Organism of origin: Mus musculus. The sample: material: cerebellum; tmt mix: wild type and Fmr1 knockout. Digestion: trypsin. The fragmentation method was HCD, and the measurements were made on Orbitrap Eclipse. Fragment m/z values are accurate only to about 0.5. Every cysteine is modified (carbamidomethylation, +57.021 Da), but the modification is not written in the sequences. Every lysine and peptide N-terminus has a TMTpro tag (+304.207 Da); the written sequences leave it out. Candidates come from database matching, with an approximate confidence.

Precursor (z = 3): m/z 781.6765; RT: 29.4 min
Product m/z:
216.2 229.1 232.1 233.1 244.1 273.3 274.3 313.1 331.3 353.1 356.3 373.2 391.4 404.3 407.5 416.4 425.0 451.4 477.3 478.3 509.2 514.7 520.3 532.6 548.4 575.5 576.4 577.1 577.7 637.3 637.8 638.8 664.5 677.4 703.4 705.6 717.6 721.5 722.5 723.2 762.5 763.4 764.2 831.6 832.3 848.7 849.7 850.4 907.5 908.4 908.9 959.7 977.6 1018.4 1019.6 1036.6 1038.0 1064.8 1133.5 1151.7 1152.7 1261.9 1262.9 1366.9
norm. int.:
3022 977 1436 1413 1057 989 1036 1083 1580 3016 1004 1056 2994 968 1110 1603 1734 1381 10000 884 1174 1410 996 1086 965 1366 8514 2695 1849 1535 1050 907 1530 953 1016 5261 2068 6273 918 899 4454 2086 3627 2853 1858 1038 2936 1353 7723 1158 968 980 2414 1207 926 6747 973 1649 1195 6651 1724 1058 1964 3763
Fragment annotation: 391.4 (y3 +SER), 520.3 (y4 +E), 664.5 (y6 +SG), 721.5 (y7 +G), 907.5 (y9 +GE), 1036.6 (y10 +E), 1151.7 (y11 +D), 1366.9 (y13 +SQ), 477.3 (b2 +GD), 705.6 (b4 +VE), 762.5 (b5 +G), 849.7 (b6 +S), 977.6 (b7 +Q), 1064.8 (b8 +S), 959.7 (b7-H2O), 548.4 (a3), 576.4 (b3 or y11++), 831.6 (b6-H2O or b14-H2O++), 478.3 (b2 isotope), 722.5 (y7 isotope), 763.4 (b5 isotope), 908.4 (y9 isotope), 1152.7 (y11 isotope)
Proposed peptide: GDVEGSQSQDEGEGSGESER, very strong, 99%
Mods: only the fixed ones
Elemental formula: C84[13C]7H144N26[15N]2O44
Precursor error: +0.4 ppm
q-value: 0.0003
Species: Mus musculus
Order not fixed by the main ion series: G1-D2, V3-E4, G12-E13, S15-G16, S18-R20